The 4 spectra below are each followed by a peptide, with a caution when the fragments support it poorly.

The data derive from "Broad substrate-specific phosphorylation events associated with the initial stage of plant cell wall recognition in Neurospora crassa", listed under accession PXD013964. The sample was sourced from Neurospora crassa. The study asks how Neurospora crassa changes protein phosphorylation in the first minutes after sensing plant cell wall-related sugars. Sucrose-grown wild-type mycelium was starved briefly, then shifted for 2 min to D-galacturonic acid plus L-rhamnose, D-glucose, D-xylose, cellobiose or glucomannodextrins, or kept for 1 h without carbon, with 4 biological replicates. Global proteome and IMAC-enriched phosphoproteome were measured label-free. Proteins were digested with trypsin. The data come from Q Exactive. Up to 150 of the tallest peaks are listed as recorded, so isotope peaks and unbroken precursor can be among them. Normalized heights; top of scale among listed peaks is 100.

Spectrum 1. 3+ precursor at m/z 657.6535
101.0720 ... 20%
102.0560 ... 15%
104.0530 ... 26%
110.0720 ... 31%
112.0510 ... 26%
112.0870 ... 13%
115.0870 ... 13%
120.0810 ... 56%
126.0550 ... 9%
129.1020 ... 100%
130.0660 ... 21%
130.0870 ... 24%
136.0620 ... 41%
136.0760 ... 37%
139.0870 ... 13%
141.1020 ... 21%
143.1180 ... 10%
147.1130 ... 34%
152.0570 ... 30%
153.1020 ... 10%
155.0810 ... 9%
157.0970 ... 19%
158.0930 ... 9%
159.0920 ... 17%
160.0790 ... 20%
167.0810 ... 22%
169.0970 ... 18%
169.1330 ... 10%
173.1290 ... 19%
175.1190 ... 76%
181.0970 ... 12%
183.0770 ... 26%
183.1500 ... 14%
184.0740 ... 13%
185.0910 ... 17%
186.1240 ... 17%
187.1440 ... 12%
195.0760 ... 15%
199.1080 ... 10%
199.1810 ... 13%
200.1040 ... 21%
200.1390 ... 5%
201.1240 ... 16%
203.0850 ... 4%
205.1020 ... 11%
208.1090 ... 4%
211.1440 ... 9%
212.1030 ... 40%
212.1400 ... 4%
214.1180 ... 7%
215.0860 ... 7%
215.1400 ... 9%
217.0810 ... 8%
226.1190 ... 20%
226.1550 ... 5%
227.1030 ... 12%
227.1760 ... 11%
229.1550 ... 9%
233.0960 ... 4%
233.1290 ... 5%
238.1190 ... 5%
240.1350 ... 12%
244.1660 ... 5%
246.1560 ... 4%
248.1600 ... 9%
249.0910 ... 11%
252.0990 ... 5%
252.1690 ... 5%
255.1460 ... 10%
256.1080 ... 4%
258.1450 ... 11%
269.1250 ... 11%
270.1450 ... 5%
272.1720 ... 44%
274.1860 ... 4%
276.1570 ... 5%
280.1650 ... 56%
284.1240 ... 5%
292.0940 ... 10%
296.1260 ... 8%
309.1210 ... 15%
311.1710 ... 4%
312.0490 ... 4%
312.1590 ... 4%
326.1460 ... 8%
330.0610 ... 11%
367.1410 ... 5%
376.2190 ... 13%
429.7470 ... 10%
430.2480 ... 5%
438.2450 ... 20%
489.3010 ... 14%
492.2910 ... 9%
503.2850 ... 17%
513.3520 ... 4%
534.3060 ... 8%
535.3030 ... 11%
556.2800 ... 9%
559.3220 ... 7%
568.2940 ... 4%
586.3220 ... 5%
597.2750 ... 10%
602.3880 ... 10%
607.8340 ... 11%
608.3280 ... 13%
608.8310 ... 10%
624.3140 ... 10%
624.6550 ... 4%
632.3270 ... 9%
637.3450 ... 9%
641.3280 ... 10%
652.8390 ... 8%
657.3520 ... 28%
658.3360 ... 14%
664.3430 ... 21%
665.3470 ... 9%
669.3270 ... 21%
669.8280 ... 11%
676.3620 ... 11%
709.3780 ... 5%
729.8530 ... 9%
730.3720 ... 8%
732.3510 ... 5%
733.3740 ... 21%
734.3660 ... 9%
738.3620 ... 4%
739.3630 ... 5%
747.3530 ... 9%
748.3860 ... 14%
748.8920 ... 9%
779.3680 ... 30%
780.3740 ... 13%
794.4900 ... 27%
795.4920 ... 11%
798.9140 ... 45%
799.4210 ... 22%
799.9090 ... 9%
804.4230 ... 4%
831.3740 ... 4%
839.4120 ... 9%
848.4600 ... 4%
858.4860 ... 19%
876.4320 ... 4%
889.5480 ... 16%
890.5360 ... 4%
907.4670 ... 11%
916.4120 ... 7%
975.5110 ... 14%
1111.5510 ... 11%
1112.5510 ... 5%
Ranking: {"AQS[Phospho]WIDTINKTEGGLEK isolated at M+1": "highly likely, 85%"}
Modifications: phosphorylation on S3
Share of listed intensity explained: 21%
Protein match: 1,4-alpha-glucan-branching enzyme (NCU05429, V5IQZ6)
Peak annotations:
- imm(Q), 101.0720
- imm(E), 102.0560
- y1-H2O, 129.1020
- y2-NH3^2, 130.0660
- y1-NH3, 130.0870
- y1, 147.1130
- imm(W), 159.0920
- b2-NH3, 183.0770
- b2, 200.1040
- y2-H2O, 258.1450
- b3-H3PO4, 269.1250
- y2, 276.1570
- y5, 503.2850
- b5-H3PO4, 568.2940
- y11-H2O^2, 586.3220
- y6, 632.3270
- y12^2, 652.8390
- y13^2, 709.3780
- y7, 733.3740
- b15-H3PO4^2, 798.9140
- b15-H3PO4^2 M+1, 799.4210
- y9, 975.5110

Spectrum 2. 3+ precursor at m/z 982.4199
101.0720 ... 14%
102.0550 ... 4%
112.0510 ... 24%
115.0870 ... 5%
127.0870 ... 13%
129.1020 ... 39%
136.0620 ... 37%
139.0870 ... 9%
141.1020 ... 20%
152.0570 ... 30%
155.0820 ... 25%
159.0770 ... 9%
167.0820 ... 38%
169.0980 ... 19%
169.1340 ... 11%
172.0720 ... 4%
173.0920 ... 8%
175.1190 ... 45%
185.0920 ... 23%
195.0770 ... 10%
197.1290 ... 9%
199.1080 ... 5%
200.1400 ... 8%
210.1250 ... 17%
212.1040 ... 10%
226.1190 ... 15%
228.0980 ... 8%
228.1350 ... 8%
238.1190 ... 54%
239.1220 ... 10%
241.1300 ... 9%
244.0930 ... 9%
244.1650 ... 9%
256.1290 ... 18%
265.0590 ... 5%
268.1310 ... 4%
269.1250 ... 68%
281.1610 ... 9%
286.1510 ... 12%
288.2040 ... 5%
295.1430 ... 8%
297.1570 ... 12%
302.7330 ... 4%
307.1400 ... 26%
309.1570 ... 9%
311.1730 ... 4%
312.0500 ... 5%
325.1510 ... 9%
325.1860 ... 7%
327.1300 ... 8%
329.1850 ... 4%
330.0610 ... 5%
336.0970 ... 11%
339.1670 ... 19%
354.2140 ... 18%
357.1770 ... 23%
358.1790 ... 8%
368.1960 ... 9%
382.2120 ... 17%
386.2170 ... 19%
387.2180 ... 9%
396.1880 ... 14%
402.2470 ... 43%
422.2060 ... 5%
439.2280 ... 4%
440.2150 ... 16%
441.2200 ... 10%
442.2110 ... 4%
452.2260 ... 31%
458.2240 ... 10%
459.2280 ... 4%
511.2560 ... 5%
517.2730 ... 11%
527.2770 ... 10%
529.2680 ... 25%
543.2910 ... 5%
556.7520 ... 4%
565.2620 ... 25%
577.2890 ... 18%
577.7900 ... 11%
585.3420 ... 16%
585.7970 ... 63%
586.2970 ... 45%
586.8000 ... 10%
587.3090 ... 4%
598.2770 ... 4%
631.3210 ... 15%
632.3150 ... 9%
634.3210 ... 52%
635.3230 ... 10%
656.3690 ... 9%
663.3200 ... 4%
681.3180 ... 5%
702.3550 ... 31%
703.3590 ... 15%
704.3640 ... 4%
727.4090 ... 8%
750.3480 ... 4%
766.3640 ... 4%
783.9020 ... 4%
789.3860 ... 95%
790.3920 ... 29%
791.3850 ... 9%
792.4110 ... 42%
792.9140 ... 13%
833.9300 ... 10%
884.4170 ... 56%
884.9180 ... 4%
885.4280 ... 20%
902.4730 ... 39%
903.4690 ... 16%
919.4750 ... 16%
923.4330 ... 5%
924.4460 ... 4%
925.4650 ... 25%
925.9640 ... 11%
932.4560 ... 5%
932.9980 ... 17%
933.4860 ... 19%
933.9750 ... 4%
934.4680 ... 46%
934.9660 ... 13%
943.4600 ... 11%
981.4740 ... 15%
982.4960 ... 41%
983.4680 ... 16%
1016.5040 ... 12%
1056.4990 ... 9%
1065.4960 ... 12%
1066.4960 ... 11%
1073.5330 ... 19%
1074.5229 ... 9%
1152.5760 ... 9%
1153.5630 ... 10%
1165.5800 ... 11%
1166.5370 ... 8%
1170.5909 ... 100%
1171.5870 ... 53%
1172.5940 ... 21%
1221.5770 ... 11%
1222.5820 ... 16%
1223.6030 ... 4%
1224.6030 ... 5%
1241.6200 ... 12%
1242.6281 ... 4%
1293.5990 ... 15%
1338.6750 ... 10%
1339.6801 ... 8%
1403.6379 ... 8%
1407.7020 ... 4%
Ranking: {"PSATTAS[Phospho]TNGANGASAS[Phospho]PAPGNLSANDNIR isolated at M+1": "less likely, 35%", "PSATTAST[Phospho]NGANGASAS[Phospho]PAPGNLSANDNIR isolated at M+1": "less likely, 25%", "PSATTAS[Phospho]TNGANGAS[Phospho]ASPAPGNLSANDNIR isolated at M+1": "less likely, 10%", "PSATTAST[Phospho]NGANGAS[Phospho]ASPAPGNLSANDNIR isolated at M+1": "less likely, 10%"}
Protein match: Probable ATP-citrate synthase subunit 1 (B14D6.310, Q8X097)
Peak annotations under the best match:
- internal PG-CO, 127.0870
- internal PA-CO, 141.1020
- internal PG, 155.0820
- internal SA, 159.0770
- b2-H2O, 167.0820
- internal PA, 169.0980
- internal NG, 172.0720
- internal AT, 173.0920
- y1, 175.1190
- b2, 185.0920
- internal APG, 226.1190
- a3, 228.1350
- b3-H2O, 238.1190
- b3-H2O M+1, 239.1220
- b3, 256.1290
- internal S[Phospho]P, 265.0590
- internal PGN, 269.1250
- y2, 288.2040
- a4, 329.1850
- internal AS[Phospho]P, 336.0970
- b4-H2O, 339.1670
- b4, 357.1770
- b4 M+1, 358.1790
- y3, 402.2470
- b5-H2O, 440.2150
- b5, 458.2240
- b5 M+1, 459.2280
- b6-H2O, 511.2560
- y4, 517.2730
- y11-NH3^2, 577.2890
- y11-NH3^2 M+1, 577.7900
- y11^2, 585.7970
- y11^2 M+1, 586.2970
- y11^2 M+2, 586.8000
- y5, 631.3210
- y6, 702.3550
- y6 M+1, 703.3590
- y6 M+2, 704.3640
- y7, 789.3860
- y7 M+1, 790.3920
- y8, 902.4730
- y8 M+1, 903.4690
- y9, 1016.5040
- y10-NH3, 1056.4990
- y10, 1073.5330
- y11-H2O, 1152.5760
- y11-NH3, 1153.5630
- y11, 1170.5909
- y11 M+1, 1171.5870
- y11 M+2, 1172.5940
- y12-H2O, 1223.6030
- y12-NH3, 1224.6030
- y12, 1241.6200
- y12 M+1, 1242.6281
- y13, 1338.6750
- y13 M+1, 1339.6801
- y14-H3PO4, 1407.7020

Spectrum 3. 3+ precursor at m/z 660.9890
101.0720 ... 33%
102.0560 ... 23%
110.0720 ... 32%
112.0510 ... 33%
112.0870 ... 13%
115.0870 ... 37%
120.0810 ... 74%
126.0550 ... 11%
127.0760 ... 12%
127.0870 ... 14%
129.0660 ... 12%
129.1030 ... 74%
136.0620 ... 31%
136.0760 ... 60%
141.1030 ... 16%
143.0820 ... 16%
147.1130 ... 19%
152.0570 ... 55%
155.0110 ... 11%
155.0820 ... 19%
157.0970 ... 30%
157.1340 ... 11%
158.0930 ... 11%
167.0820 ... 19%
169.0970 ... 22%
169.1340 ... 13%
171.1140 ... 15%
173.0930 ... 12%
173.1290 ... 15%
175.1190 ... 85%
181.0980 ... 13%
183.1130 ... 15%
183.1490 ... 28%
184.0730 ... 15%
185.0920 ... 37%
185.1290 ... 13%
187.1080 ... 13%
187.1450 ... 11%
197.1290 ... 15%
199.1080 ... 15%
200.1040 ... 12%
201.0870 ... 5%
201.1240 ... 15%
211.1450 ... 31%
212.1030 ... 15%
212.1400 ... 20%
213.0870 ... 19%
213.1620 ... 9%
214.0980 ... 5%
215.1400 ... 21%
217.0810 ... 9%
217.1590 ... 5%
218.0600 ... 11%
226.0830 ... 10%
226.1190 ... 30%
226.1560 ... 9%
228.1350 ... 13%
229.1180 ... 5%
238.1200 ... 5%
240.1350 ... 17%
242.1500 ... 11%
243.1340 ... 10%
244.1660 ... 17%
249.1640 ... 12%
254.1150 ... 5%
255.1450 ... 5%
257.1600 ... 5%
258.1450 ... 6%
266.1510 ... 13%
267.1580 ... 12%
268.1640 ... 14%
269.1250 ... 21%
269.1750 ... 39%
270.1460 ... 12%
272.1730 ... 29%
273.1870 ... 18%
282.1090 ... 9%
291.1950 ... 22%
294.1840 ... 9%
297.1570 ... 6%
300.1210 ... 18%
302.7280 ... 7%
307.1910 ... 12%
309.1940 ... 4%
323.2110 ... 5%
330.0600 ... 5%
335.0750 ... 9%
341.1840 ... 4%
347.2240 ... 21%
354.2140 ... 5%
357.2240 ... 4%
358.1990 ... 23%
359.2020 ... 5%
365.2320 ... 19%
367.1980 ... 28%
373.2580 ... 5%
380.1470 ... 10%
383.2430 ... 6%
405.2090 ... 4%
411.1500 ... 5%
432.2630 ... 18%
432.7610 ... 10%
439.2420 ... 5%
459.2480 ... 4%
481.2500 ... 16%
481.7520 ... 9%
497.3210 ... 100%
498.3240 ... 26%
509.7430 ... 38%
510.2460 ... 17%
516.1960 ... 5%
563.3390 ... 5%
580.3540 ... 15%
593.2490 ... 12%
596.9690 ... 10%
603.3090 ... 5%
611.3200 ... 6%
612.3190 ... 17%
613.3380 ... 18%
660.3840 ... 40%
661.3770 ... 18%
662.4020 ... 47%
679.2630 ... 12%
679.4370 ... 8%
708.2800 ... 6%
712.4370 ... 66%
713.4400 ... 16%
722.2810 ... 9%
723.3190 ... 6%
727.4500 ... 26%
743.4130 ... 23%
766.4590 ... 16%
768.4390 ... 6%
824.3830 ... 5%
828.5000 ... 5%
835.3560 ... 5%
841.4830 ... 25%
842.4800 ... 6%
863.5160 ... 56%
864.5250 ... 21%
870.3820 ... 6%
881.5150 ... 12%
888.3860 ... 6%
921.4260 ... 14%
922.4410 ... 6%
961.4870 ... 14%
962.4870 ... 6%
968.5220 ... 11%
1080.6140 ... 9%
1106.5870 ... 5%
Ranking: {"SPDSEYVGALPSVT[Phospho]PPKR isolated at M+1": "more likely than not, 80%"}
Peak annotations:
- imm(E), 102.0560
- imm(R-NH3), 112.0870
- imm(Y), 136.0760
- a2, 157.0970
- y1-NH3, 158.0930
- b2-H2O, 167.0820
- y1, 175.1190
- b2, 185.0920
- internal VGA, 228.1350
- internal GAL, 242.1500
- y4^2, 249.1640
- b3-H2O, 282.1090
- b3, 300.1210
- internal PPK, 323.2110
- internal SEY, 380.1470
- y3-NH3, 383.2430
- y8-H3PO4^2, 432.2630
- y8-H3PO4^2 M+1, 432.7610
- y8^2, 481.2500
- y8^2 M+1, 481.7520
- y4, 497.3210
- y4 M+1, 498.3240
- b5, 516.1960
- y5-H3PO4, 580.3540
- b6, 679.2630
- y6-H3PO4, 679.4370
- y7-H3PO4, 766.4590
- b8, 835.3560
- y8-H3PO4, 863.5160
- y8-H3PO4 M+1, 864.5250
- b9-H2O, 888.3860
- y8, 961.4870
- y8 M+1, 962.4870

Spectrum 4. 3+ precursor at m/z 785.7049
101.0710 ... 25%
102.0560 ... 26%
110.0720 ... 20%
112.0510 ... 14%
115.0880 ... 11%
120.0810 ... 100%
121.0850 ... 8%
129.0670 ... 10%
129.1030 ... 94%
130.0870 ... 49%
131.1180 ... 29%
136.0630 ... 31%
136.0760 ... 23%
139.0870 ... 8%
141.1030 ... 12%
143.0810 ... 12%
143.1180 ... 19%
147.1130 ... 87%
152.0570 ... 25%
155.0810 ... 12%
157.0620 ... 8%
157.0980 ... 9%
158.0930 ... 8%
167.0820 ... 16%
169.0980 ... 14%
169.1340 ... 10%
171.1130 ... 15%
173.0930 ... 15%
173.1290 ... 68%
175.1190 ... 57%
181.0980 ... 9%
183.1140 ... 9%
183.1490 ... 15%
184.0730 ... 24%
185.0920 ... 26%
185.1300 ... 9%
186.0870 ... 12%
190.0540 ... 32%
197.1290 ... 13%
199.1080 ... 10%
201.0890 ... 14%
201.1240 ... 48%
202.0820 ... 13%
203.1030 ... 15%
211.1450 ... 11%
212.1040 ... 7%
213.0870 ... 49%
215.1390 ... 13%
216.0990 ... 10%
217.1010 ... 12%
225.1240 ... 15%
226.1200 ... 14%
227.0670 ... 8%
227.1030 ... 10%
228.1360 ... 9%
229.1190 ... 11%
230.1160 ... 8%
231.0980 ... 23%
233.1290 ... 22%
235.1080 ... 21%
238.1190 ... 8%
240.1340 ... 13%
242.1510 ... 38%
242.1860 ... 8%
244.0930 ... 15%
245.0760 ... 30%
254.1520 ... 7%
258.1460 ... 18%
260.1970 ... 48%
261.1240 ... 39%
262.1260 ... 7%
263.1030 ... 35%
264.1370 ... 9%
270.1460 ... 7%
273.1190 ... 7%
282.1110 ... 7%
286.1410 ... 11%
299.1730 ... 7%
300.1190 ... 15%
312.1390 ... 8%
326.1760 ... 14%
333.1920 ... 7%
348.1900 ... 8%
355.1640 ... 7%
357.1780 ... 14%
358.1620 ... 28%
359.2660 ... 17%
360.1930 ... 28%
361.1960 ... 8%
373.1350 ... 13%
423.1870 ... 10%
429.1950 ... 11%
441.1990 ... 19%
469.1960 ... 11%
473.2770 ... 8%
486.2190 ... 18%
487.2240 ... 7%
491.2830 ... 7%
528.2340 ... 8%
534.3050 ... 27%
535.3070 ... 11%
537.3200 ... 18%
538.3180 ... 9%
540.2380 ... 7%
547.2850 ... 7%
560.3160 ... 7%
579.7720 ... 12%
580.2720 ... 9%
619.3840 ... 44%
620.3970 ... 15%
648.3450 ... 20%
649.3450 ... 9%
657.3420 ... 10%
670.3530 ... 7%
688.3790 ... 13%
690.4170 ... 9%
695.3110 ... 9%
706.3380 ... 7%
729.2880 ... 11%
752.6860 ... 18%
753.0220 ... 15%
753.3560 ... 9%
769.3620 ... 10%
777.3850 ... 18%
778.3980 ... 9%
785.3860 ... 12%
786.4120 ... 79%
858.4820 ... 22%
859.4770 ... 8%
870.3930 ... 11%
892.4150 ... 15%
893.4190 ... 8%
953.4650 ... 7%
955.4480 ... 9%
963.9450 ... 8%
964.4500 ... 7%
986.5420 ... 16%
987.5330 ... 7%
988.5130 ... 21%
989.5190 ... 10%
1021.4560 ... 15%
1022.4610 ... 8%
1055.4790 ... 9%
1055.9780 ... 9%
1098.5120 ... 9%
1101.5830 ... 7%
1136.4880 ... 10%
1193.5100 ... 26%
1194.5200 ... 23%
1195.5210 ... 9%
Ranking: {"LQDEIAANSPDLDS[Phospho]NAPYVLK isolated at M+2": "highly likely, 95%"}
Modifications: phosphorylation on S14
Share of listed intensity explained: 23%
Protein match: Tubulin-specific chaperone A (NCU03306, Q7SEN8)
Peak annotations:
- imm(Q), 101.0710
- imm(E), 102.0560
- y1-H2O, 129.1030
- y1-NH3, 130.0870
- imm(Y), 136.0760
- y1, 147.1130
- b2-NH3, 225.1240
- b2, 242.1510
- y2-H2O, 242.1860
- y2, 260.1970
- b3, 357.1780
- y3, 359.2660
- b4-NH3, 469.1960
- b4, 486.2190
- b4 M+1, 487.2240
- y5, 619.3840
- y12-H3PO4^2, 657.3420
- y6, 690.4170
- y12^2, 706.3380
- y9-H3PO4, 988.5130
- y9-H3PO4 M+1, 989.5190
- y10-H3PO4, 1101.5830